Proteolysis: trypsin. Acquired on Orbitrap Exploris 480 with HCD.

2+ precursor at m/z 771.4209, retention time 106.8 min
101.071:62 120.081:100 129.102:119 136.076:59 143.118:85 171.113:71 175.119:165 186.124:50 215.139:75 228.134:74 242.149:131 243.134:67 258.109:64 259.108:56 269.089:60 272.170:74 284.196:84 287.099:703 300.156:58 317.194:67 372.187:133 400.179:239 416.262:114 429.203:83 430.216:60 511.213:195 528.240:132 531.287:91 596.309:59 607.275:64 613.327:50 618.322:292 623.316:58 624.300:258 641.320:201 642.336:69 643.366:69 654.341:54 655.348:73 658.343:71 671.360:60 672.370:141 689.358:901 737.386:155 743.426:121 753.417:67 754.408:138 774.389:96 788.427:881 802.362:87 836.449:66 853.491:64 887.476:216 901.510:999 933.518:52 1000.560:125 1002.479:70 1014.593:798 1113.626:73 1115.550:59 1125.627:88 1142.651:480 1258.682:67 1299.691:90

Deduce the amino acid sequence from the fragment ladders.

The precursor ion at m/z 771.4209 carries charge 2+, so its neutral mass is 1540.827 Da.

We read the y series from the C-terminus, starting from water plus a proton (19.018):
y1 175.119: +156.101 = R
y3 317.194: +142.075 = maybe A + A
y4 416.262: +99.068 = V
y5 531.287: +115.025 = D
y6 618.322: +87.035 = S
y7 689.358: +71.036 = A
y8 788.427: +99.069 = V
y9 901.510: +113.083 = L/I
y10 1014.593: +113.083 = L/I
y11 1142.651: +128.058 = Q
Whole peptide (MH+) minus the last y ion: 399.18 = a stretch that the mass alone does not identify

The b series is read from the N-terminus and starts from a proton (1.007):
b(n) 287.099: +286.092 = a stretch that the mass alone does not identify
b(n) 400.179: +113.080 = L/I
b(n) 528.240: +128.061 = Q
b(n) 641.320: +113.080 = L/I
b(n) 754.408: +113.088 = L/I

These singly charged ions give only part of the sequence: [286.092 Da]LQLLVASDV[142.075 Da]R. L is written for L/I.

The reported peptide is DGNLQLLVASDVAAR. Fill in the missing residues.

Gap 286.092 -> DGN (286.091)
Gap 142.075 -> AA (142.074)
Whole peptide: calculated 1540.821 Da, measured 1540.827.

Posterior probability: 0.99
Annotation:
ion	m/z
Q immonium	101.071
int(VA-CO)	143.118
int(VA)	171.113
y(1)	175.119
int(NL)	228.134
int(LQ)	242.149
b(3)-H2O	269.089
int(LVA)	284.196
b(3)	287.099
y(3)	317.194
a(4)	372.187
b(4)	400.179
y(4)	416.262
b(5)-NH3	511.213
b(5)	528.240
y(5)	531.287
a(6)	613.327
y(6)	618.322
b(6)-H2O	623.316
b(6)-NH3	624.300
b(6)	641.320
y(7)	689.358
b(7)-NH3	737.386
b(7)	754.408
y(8)	788.427
b(8)-NH3	836.449
y(9)	901.510
y(10)	1014.593
y(11)-NH3	1125.627
y(11)	1142.651